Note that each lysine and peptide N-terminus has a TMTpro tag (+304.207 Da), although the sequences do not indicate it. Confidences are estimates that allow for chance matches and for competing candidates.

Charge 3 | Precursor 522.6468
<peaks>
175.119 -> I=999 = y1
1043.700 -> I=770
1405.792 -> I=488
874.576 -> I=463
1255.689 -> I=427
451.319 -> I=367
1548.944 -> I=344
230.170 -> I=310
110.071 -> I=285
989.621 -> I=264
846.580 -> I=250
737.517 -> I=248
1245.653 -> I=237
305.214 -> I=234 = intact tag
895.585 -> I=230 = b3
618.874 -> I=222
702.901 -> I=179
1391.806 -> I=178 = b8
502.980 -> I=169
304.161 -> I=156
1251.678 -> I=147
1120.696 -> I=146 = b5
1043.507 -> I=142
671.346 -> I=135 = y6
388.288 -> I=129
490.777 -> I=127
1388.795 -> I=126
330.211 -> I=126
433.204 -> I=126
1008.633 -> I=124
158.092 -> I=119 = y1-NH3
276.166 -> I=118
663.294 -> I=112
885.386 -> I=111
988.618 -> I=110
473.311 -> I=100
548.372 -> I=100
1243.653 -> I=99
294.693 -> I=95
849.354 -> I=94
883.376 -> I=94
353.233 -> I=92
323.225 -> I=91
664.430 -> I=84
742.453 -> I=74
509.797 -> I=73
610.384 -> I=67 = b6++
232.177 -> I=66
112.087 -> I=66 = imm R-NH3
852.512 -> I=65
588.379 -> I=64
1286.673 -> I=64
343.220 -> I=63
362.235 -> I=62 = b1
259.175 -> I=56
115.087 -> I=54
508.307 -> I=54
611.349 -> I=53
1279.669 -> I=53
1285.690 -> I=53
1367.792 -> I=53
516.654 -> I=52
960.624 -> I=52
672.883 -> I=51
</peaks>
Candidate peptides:
1. GKTPQVGDR	0.95
Chemical formula: C55[13C]14H118N16[15N]4O20
Monoisotopic mass: 1564.9182 Da
Precursor error: +0.2 ppm
Matched intensity: 21%
Backbone bonds with an ion: 5 of 8
Protein match: Cell division cycle and apoptosis regulator protein 1 (Ccar1, Q8CH18)
Taxon: Mus musculus
Residues the ladder does not order: K2-T3, P4-Q5, G7-D8

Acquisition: The material is from Mus musculus. Sample details: strain: C57BL/6J; genotype: wild type; mixed in run: ages 6, 15, 24 and 30 months. Peptides were generated by digestion with trypsin. Instrument of acquisition: Orbitrap Fusion Lumos.